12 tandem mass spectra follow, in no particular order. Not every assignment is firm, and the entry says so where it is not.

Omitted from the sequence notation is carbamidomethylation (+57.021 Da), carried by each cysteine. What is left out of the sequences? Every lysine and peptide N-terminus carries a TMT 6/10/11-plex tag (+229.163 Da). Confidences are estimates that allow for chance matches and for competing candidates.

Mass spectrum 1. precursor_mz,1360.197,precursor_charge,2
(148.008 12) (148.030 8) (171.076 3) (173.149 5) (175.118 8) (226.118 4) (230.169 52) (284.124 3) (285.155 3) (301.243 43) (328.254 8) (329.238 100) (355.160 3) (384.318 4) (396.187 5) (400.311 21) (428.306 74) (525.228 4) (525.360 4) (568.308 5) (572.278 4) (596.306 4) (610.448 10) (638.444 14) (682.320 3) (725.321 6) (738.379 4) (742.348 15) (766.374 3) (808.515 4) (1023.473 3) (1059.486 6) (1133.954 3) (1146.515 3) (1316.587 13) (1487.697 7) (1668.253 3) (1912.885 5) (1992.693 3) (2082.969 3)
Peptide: VVPLP(+15.99)GP(+15.99)P(+15.99)GAAGLP(+15.99)GSP(+15.99)GFP(+15.99)GPQGDR
Match confidence: 0.40
Runners-up: anything else (0.60)
Fragment annotation: y1 = 175.118, y5 = 572.278, y7 = 742.348, y10 = 1059.486, y11 = 1146.515, y13 = 1316.587, b1 = 329.238, b2 = 428.306, b3 = 525.360, b4 = 638.444, b6 = 808.515, y7-NH3 = 725.321, a1 = 301.243, a2 = 400.311, a4 = 610.448, internal-P(+15.99)G = 171.076, internal-PQ = 226.118, internal-P(+15.99)GP(+15.99) = 284.124, internal-P(+15.99)P(+15.99)GA = 355.160, internal-P(+15.99)GPQ = 396.187, internal-P(+15.99)GP(+15.99)P(+15.99)GA = 525.228, intact tag = 230.169

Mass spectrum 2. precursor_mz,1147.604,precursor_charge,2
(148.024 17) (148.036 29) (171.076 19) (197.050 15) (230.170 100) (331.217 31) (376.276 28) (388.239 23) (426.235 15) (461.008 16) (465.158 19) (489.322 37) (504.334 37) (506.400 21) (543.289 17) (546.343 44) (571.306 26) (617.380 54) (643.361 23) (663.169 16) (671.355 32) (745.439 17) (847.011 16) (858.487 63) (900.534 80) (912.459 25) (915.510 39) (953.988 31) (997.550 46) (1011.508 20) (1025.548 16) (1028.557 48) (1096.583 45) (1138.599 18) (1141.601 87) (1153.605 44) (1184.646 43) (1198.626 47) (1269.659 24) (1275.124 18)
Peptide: TGP(+15.99)P(+15.99)GPSGIAGP(+15.99)P(+15.99)GP(+15.99)P(+15.99)GAAGK
Match confidence: 0.70
Runners-up: anything else (0.30)
Fragment annotation: y1 = 376.276, y3 = 504.334, y6 = 745.439, y7 = 858.487, y8 = 915.510, y9 = 1028.557, y10 = 1141.601, y10++ = 571.306, y11 = 1198.626, y12 = 1269.659, y19++ = 953.988, b1 = 331.217, b2 = 388.239, b5 = 671.355, b8 = 912.459, b9 = 1025.548, b10 = 1096.583, b11 = 1153.605, a5 = 643.361, a9 = 997.550, prec-H2O++ = 1138.599, internal-GP(+15.99) = 171.076, internal-PSGIA = 426.235, intact tag = 230.170

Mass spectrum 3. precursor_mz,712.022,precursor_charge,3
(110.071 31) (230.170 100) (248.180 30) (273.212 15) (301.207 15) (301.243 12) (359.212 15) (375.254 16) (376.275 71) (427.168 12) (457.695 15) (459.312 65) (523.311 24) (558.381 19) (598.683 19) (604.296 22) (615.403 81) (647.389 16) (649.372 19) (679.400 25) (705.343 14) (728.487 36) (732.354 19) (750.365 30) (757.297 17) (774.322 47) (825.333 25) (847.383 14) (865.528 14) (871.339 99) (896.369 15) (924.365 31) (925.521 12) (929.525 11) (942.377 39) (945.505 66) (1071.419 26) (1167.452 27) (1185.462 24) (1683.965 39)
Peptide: AGDMENAENILTVM(+15.99)K with an aluminium ion in place of three protons (+23.958 Da); the site is not settled
Match confidence: 0.90
Organism: Mus musculus
Fragment annotation: y1 = 376.275, y2 = 523.311, b1 = 301.207, b5 = 757.297, b6 = 871.339, b7 = 942.377, b8 = 1071.419, b9 = 1185.462, y2-CH4SO = 459.312, y3-CH4SO = 558.381, b7-H2O = 924.365, b9-H2O = 1167.452, a1 = 273.212, intact tag = 230.170

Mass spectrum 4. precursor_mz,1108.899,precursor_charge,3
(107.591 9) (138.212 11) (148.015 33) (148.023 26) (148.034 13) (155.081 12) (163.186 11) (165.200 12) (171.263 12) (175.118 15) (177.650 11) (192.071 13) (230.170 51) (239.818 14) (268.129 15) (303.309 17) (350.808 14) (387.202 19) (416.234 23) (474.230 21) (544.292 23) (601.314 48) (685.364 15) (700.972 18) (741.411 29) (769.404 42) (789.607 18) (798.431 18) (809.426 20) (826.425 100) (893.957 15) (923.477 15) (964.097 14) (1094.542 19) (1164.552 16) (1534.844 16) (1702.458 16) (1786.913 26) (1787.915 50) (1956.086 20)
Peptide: GEQGPAGPP(+15.99)GFQGLP(+15.99)GPSGTTGEVGKP(+15.99)GER
Match confidence: 0.35
Runners-up: anything else (0.65)
Fragment annotation: y1 = 175.118, y4 = 474.230, y16 = 1786.913, y16++ = 893.957, b2 = 416.234, b3 = 544.292, b4 = 601.314, b6 = 769.404, b7 = 826.425, b8 = 923.477, a6 = 741.411, a7 = 798.431, internal-GP = 155.081, internal-GPP(+15.99) = 268.129, intact tag = 230.170, y16 isotope = 1787.915

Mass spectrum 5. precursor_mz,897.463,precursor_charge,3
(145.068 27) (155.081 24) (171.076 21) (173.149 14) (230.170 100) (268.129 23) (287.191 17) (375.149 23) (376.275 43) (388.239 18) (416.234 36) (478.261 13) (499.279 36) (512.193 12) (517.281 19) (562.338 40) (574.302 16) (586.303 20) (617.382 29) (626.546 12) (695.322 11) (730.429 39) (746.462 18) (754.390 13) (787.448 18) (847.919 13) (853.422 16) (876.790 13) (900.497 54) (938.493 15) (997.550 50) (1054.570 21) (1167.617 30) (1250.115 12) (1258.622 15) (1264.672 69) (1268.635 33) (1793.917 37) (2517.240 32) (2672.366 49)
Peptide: GETGPAGRP(+15.99)GEVGP(+15.99)P(+15.99)GPP(+15.99)GPAGEK
Match confidence: 0.60
Runners-up: GETGP(+15.99)AGRP(+15.99)GEVGPP(+15.99)GPP(+15.99)GPAGEK (0.05); anything else (0.35)
The peaks do not settle the modification site.
Fragment annotation under the best match: y1 = 376.275, y3 = 562.338, y5 = 730.429, y6 = 787.448, y7 = 900.497, y8 = 997.550, y8++ = 499.279, y9 = 1054.570, y10 = 1167.617, b1 = 287.191, b2 = 416.234, b3 = 517.281, b4 = 574.302, b8++ = 478.261, b8-NH3 = 938.493, a2 = 388.239, internal-GP = 155.081, internal-P(+15.99)G = 171.076, internal-P(+15.99)GP = 268.129, intact tag = 230.170

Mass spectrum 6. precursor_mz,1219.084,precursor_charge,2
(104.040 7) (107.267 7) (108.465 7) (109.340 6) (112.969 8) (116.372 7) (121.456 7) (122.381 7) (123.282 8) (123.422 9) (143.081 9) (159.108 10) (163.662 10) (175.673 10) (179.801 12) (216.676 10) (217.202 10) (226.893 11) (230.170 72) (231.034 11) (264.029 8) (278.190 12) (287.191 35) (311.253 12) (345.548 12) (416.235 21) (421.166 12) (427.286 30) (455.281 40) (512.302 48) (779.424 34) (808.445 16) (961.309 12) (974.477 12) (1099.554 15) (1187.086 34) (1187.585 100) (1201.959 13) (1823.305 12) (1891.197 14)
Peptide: GPAGPP(+15.99)GPP(+15.99)GASGSP(+15.99)GLQGM(+15.99)P(+15.99)GER
Match confidence: 0.25
Runners-up: GPAGPP(+15.99)GP(+15.99)P(+15.99)GASGSP(+15.99)GLQGMP(+15.99)GER (0.10); anything else (0.65)
The peaks do not settle the modification site.
Fragment annotation under the best match: b1 = 287.191, b3 = 455.281, b4 = 512.302, b7 = 779.424, b11-H2O = 1099.554, a3 = 427.286, prec-CH4SO++ = 1187.086, intact tag = 230.170

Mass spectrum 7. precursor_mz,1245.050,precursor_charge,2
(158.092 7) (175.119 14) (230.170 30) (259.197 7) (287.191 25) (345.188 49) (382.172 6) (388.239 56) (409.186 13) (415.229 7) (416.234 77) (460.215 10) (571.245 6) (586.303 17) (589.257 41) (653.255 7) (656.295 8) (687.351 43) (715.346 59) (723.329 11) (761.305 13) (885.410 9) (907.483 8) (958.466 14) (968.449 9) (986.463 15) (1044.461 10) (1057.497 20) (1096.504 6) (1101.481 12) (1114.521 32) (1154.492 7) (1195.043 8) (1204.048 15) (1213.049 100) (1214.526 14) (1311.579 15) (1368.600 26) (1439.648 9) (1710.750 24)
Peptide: GEP(+15.99)GEP(+15.99)GTAGPP(+15.99)GPSVGDEDSM(+15.99)R
Match confidence: 0.65
Runners-up: anything else (0.35)
Fragment annotation: y1 = 175.119, y3 = 409.186, y5 = 653.255, b1 = 287.191, b2 = 416.234, b4 = 586.303, b5 = 715.346, b7 = 885.410, b8 = 986.463, b9 = 1057.497, b10 = 1114.521, y1-NH3 = 158.092, y3-CH4SO = 345.188, y4-CH4SO = 460.215, y5-CH4SO = 589.257, y7-CH4SO = 761.305, y10-CH4SO = 1044.461, y11-CH4SO = 1101.481, y12-CH4SO = 1214.526, y13-CH4SO = 1311.579, y14-CH4SO = 1368.600, y18-CH4SO = 1710.750, b8-H2O = 968.449, b10-H2O = 1096.504, a1 = 259.197, a2 = 388.239, a5 = 687.351, a8 = 958.466, prec-CH4SO++ = 1213.049, intact tag = 230.170

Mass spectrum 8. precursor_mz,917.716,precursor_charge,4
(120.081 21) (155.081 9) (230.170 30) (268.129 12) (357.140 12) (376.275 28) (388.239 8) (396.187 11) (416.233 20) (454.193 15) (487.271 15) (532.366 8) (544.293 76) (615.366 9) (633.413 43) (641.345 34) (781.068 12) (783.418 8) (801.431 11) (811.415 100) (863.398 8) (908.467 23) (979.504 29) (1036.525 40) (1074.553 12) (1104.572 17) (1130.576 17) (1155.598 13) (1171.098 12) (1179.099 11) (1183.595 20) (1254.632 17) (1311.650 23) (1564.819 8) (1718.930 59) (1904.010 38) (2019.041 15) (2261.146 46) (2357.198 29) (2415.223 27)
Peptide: GEAGPP(+15.99)GPAGFAGP(+15.99)P(+15.99)GADGQP(+15.99)GAKGEP(+15.99)GDTGVK
Match confidence: 0.40
Runners-up: anything else (0.60)
Fragment annotation: y1 = 376.275, y3 = 532.366, y4 = 633.413, y9 = 1104.572, y20 = 2357.198, y20++ = 1179.099, b2 = 416.233, b3 = 487.271, b4 = 544.293, b5 = 641.345, b7 = 811.415, b8 = 908.467, b9 = 979.504, b10 = 1036.525, b11 = 1183.595, b12 = 1254.632, b13 = 1311.650, a2 = 388.239, a7 = 783.418, a11 = 1155.598, internal-GP = 155.081, internal-GPP(+15.99) = 268.129, internal-P(+15.99)GAD = 357.140, internal-P(+15.99)GPAG = 396.187, internal-AKGE = 615.366, imm F = 120.081, intact tag = 230.170

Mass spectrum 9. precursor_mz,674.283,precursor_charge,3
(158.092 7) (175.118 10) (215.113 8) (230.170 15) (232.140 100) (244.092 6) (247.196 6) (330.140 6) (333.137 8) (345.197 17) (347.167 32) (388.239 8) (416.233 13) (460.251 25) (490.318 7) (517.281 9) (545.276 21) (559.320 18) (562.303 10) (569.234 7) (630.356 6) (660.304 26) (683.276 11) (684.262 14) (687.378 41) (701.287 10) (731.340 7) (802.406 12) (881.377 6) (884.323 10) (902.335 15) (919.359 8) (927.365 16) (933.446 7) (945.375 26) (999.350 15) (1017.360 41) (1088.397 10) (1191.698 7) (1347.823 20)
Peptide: DAEDAM(+15.99)DAMDGAVLDGR, carrying an aluminium ion in place of three protons (+23.958 Da) at an undetermined site
Match confidence: 0.90
Organism: Mus musculus
Fragment annotation: y1 = 175.118, y2 = 232.140, y3 = 347.167, y4 = 460.251, y5 = 559.320, y6 = 630.356, y7 = 687.378, y8 = 802.406, y9 = 933.446, b1 = 345.197, b2 = 416.233, b3 = 545.276, b4 = 684.262, b6 = 902.335, b7 = 1017.360, b8 = 1088.397, y1-NH3 = 158.092, y2-NH3 = 215.113, y3-NH3 = 330.140, b6-H2O = 884.323, b7-H2O = 999.350, a2 = 388.239, a3 = 517.281, internal-DGA = 244.092, intact tag = 230.170

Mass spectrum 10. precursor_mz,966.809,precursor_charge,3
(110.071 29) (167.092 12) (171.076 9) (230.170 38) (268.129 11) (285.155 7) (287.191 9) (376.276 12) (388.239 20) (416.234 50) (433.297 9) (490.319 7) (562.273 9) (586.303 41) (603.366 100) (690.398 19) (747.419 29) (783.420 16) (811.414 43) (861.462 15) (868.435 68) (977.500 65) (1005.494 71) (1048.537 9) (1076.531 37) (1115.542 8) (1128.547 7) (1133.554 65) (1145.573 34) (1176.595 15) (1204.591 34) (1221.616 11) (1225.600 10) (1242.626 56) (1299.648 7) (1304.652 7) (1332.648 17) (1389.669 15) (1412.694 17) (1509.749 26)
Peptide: GEP(+15.99)GPQGHAGAQGPP(+15.99)GPP(+15.99)GNNGSP(+15.99)GGK
Match confidence: 0.70
Runners-up: anything else (0.30)
Fragment annotation: y1 = 376.276, y2 = 433.297, y3 = 490.319, y4 = 603.366, y5 = 690.398, y6 = 747.419, y7 = 861.462, y10 = 1145.573, y11 = 1242.626, y12 = 1299.648, y13 = 1412.694, y14 = 1509.749, b1 = 287.191, b2 = 416.234, b4 = 586.303, b6 = 811.414, b7 = 868.435, b8 = 1005.494, b9 = 1076.531, b10 = 1133.554, b11 = 1204.591, b12 = 1332.648, b13 = 1389.669, y10-NH3 = 1128.547, y11-NH3 = 1225.600, b10-H2O = 1115.542, a2 = 388.239, a6 = 783.420, a8 = 977.500, a9 = 1048.537, a11 = 1176.595, a12 = 1304.652, internal-P(+15.99)G = 171.076, internal-P(+15.99)GP = 268.129, imm H = 110.071, intact tag = 230.170

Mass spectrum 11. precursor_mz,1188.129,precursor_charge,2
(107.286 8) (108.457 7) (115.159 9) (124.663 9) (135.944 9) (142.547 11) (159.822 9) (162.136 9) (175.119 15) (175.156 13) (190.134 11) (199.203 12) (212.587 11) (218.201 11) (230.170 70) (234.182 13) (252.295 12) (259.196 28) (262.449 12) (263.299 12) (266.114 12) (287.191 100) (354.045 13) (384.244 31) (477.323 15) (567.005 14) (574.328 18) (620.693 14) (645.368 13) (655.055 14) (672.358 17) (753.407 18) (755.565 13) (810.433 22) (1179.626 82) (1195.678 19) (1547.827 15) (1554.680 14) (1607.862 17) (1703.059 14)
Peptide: GPP(+15.99)GAQGP(+15.99)P(+15.99)GSP(+15.99)GPLGIAGLTGAR
Match confidence: 0.35
Runners-up: anything else (0.65)
Fragment annotation: y1 = 175.119, y6 = 574.328, y7 = 645.368, y13 = 1195.678, b1 = 287.191, b2 = 384.244, b6 = 753.407, b7 = 810.433, y17-H2O = 1547.827, a1 = 259.196, intact tag = 230.170

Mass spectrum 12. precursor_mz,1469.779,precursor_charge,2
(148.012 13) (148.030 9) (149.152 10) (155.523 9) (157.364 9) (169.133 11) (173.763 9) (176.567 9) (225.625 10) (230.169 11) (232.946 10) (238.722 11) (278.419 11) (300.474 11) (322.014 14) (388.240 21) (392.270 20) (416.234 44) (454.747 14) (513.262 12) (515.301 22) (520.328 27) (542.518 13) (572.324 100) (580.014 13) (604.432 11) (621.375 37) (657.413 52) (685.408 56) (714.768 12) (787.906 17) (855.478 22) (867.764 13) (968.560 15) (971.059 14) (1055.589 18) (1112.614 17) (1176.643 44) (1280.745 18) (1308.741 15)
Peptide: not identified

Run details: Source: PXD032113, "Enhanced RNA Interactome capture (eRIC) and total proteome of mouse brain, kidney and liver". The biological material was derived from Mus musculus. The protease used was trypsin. The spectra were recorded on Orbitrap Fusion Lumos.